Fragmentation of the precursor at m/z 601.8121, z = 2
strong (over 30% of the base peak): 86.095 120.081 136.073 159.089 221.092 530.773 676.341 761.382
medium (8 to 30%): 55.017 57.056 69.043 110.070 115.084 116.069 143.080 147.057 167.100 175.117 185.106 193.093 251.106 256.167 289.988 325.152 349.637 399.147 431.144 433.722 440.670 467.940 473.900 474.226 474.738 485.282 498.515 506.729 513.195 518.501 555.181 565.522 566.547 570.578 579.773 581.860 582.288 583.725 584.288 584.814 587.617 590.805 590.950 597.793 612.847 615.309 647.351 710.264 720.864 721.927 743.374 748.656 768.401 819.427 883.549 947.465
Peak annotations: imm(L/I) at 86.095, a2 at 115.084, b2 at 143.080, imm(W) at 159.089, y1 at 175.117, b3 at 256.167, y7²⁺ at 474.226, y8²⁺ at 530.773, y6-H2O at 743.374, y6 at 761.382, y7 at 947.465
Best match: AALWDEVKDR
Chance of being right: 90%
PTMs: none
Formula: C53H83N15O17
Theoretical neutral mass: 1201.6091 Da
Share of listed intensity explained: 29%
Backbone bonds with an ion: 4 of 9
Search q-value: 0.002

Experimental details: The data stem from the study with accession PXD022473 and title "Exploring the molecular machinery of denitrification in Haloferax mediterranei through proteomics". The biological material was derived from Haloferax mediterranei ATCC 33500. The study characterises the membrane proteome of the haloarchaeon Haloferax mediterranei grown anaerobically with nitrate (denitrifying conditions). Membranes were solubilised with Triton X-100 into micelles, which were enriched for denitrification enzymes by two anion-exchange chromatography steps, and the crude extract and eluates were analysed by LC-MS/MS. Membrane pellet solubilised with Triton X-100, enriched by DEAE-Sepharose then Q-Sepharose; TCA precipitation, reduction, alkylation, trypsin in-solution digestion, C18 desalting; Agilent 1290 LC with AdvanceBio peptide mapping column, 6550 QTOF, positive ESI, Auto MS/MS top 20. Sample conditions: strain: R-4 (ATCC 33500); material: membrane fraction (detergent micelles); genotype: wild type; treatment: anaerobic with 50 mM nitrate (denitrifying); time: 6 days anaerobic incubation; medium: 20% salt water with 0.5% yeast extract; extract: Triton X-100 solubilised membrane proteins; method: reversed-phase peptide LC, positive ESI QTOF, Auto MS/MS. Protein digestion was performed with trypsin. Fragmentation was carried out by CID.